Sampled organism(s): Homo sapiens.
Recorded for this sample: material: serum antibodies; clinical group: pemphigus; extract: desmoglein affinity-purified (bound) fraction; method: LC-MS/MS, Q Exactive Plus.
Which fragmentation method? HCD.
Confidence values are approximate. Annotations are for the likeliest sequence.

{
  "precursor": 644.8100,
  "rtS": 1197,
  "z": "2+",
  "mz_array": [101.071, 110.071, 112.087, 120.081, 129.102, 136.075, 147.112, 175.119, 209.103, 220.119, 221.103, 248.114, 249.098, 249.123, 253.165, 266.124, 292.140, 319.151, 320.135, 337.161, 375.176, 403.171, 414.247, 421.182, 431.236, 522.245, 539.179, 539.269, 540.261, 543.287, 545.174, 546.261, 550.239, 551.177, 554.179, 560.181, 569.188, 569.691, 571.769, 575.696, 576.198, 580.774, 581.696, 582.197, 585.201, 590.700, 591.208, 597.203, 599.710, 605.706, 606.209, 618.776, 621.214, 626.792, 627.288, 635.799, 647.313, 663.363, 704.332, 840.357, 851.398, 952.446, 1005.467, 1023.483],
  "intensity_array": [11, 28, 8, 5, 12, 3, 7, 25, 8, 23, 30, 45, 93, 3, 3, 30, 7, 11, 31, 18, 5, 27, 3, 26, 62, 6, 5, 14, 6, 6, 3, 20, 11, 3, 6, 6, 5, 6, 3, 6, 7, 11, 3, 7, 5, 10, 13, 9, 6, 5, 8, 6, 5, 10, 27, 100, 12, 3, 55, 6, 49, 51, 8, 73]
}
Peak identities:
175.119  y1 +R
431.236  y4 +GAQ
546.261  y5 +N[Deamidated]
647.313  y6 +T
704.332  y7 +G
851.398  y8 +F
952.446  y9 +T
1023.483  y10 +A
580.774  y11++ +H
266.124  b2 +QH
337.161  b3 +A
1005.467  y10-H2O
571.769  y11-H2O++
248.114  b2-H2O
249.098  b2-NH3
319.151  b3-H2O
320.135  b3-NH3
421.182  b4-NH3
840.357  b8-H2O
101.071  a1
635.799  prec-H2O++
209.103  internal-HA
249.123  internal-TF
110.071  imm(H)
112.087  imm(R-NH3)
120.081  imm(F)
What it could be: {"QHATFGTN[Deamidated]GAQR": "90%"}
Molecular formula: C53H81N19O19; Monoisotopic mass: 1287.5956 Da; Error: +7.6 ppm; Explained intensity: 71%; Bonds covered: 9 of 11; Source protein: Histidine-rich glycoprotein (HRG, P04196); Position in protein: 328-339; Organism: Homo sapiens; Observed mass: 1287.605 Da